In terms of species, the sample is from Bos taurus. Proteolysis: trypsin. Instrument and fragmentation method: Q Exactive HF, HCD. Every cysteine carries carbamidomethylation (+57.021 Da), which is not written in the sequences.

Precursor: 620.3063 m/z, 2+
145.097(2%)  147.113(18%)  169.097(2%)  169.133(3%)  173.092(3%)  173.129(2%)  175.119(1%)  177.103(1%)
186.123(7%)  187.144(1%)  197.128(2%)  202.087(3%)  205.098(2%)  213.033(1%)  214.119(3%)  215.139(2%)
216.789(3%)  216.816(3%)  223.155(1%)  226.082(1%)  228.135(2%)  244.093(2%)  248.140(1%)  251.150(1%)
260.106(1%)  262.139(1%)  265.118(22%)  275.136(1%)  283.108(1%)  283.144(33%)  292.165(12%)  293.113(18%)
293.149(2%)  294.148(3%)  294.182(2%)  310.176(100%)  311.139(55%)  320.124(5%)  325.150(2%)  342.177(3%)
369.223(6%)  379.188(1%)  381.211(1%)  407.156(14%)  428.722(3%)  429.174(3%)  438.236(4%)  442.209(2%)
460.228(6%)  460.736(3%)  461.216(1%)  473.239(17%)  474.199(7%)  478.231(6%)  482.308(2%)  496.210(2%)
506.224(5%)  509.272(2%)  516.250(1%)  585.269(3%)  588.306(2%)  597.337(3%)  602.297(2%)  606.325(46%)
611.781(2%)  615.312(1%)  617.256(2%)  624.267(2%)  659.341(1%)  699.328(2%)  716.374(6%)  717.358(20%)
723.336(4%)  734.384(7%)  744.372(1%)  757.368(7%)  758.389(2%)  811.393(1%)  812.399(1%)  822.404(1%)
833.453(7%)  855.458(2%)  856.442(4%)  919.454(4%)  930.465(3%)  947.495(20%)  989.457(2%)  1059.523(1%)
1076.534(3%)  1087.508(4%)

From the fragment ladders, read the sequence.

With m/z 620.3063 and charge 2+, the precursor has a neutral mass of 1238.598 Da.

y ions, from the C-terminus, starting at water plus a proton (19.018):
y1 147.113: +128.095 = K
y2 294.182: +147.069 = F
y3 381.211: +87.029 = S
y4 438.236: +57.025 = G
y5 509.272: +71.036 = A
y6 606.325: +97.053 = P
y7 734.384: +128.059 = Q
y8 833.453: +99.069 = V
y9 947.495: +114.042 = N
y10 1076.534: +129.039 = E
End of the y ladder to MH+: 163.07 = Y

Here is the b series, read from the N-terminus and starting from a proton (1.007):
b2 293.113: +292.106 = a gap that fits E + Y (order open)
b3 407.156: +114.043 = N
b4 506.224: +99.068 = V

With a calculated mass of 1238.593 Da, YENVQPAGSFK is the matched peptide.

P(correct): 99%
Annotation:
y1 147.113
a2 265.118
b2 293.113
y2 294.182
internal NVQ 342.177
y3 381.211
b3 407.156
y4 438.236
a4 478.231
b4 506.224
y5 509.272
y6 606.325
b5-NH3 617.256
y7-H2O 716.374
y7-NH3 717.358
y7 734.384
y8 833.453
y9-NH3 930.465
y9 947.495
y10 1076.534
Looks chimeric with: FGDPVVQSDM(ox)K (2+), giving b2 205.098, y2 294.148, b3 320.124, y4 496.210, b5 516.250, b6 615.312, y5 624.267, y6 723.336, y7 822.404, y8 919.454